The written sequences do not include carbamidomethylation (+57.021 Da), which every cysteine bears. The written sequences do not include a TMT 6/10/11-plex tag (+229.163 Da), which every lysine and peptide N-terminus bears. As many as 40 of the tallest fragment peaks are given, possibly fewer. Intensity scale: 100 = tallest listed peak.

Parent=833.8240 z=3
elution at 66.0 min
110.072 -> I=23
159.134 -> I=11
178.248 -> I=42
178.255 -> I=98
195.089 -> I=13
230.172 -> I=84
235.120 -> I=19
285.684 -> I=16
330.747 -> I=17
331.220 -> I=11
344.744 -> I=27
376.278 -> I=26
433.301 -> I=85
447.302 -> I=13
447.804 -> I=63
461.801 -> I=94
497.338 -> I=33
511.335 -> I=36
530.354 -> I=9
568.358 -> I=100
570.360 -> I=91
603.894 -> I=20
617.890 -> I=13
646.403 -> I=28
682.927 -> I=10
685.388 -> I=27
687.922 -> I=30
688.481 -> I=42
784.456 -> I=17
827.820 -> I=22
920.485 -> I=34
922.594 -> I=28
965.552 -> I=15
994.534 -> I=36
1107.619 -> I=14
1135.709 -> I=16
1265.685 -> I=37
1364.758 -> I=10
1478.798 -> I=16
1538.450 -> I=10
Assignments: 110.072 Imm-H | 195.089 internal HG | 230.172 tag ion | 235.120 internal PH | 285.684 y3(2+) | 331.220 b1 | 344.744 b2(2+) | 376.278 y1 | 433.301 y2 | 461.801 b4(2+) | 511.335 b5(2+) | 568.358 b6(2+) | 570.360 y3 | 617.890 b7(2+) | 646.403 b8(2+) | 685.388 y4 | 687.922 b9-H2O(2+) | 688.481 b2 | 784.456 y5 | 827.820 precursor-H2O(3+) | 920.485 y6-NH3 | 922.594 b4 | 965.552 b14(2+) | 994.534 y7 | 1107.619 y8 | 1135.709 b6 | 1265.685 y10 | 1364.758 y11 | 1478.798 y12
Putative peptide: TKPHVNVGTIGH(+15.99)VDHGK
Match confidence: 75%

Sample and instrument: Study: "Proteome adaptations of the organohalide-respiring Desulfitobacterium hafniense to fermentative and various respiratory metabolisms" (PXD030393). This one is from Desulfitobacterium hafniense DCB-2. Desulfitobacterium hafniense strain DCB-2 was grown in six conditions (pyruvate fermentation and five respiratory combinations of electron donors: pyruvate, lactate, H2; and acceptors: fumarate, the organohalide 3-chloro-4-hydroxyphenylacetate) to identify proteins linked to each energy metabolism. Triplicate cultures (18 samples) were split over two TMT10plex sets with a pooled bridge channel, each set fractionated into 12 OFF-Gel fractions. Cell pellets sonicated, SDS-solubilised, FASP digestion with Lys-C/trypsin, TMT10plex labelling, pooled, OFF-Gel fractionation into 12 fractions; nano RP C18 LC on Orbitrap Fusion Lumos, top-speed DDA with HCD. The sample: strain: DCB-2; material: cells; extract: OFF-Gel peptide fraction; fraction: 11. Enzymatic digestion was performed using trypsin. Spectra were recorded on Orbitrap Fusion Lumos using HCD fragmentation.